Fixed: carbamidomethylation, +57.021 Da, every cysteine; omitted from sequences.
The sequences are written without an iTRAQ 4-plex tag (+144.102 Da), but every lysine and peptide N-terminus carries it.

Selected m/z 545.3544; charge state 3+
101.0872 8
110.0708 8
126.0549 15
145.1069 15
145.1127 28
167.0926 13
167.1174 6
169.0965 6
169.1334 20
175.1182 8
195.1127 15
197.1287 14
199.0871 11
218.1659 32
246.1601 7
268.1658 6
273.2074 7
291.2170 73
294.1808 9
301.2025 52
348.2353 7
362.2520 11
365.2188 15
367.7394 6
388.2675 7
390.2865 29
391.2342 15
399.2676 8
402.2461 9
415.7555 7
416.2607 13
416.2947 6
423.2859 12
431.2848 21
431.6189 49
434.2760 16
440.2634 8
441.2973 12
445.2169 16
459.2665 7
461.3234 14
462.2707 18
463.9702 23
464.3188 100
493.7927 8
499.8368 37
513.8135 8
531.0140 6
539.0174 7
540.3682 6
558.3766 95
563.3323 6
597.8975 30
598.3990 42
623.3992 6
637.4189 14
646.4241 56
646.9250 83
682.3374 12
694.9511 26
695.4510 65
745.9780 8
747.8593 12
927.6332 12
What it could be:
1) TPPPVAPKPAVK (90%)
Mods: only the fixed ones | Chemical formula: C69[13C]9H132N17[15N]3O17 | Intensity explained: 58% | Bond coverage: 9 of 11 | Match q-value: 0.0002 | From protein: Synaptopodin-2 (SYNPO2, Q9UMS6) | Protein positions: 755-766 | Neutral mass: 1633.041 Da | Order not fixed by the main ion series: P4-V5, P7-K8
Annotated peaks: 291.2170 y1, 390.2865 y2, 461.3234 y3, 558.3766 y4, 927.6332 y6, 464.3188 y6^2, 499.8368 y7^2, 597.8975 y9^2, 646.4241 y10^2, 431.2848 y10^3, 694.9511 y11^2, 246.1601 b1, 440.2634 b3, 273.2074 y1-H2O, 540.3682 y4-H2O, 218.1659 a1, 268.1658 int PVA, 294.1808 int PPV, 365.2188 int PPVA, 391.2342 int PPPV, 441.2973 int APK, 462.2707 int PPPVA, 637.4189 int PVAPK, 598.3990 y9^2 isotope, 646.9250 y10^2 isotope

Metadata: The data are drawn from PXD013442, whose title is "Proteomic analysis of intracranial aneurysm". The material is from Homo sapiens. Recorded for this sample: material: brain vessel tissue; groups in itraq mix: control and three intracranial aneurysm subgroups (pooled). The proteins were cleaved with trypsin. The fragmentation method was HCD, and the measurements were made on LTQ Orbitrap.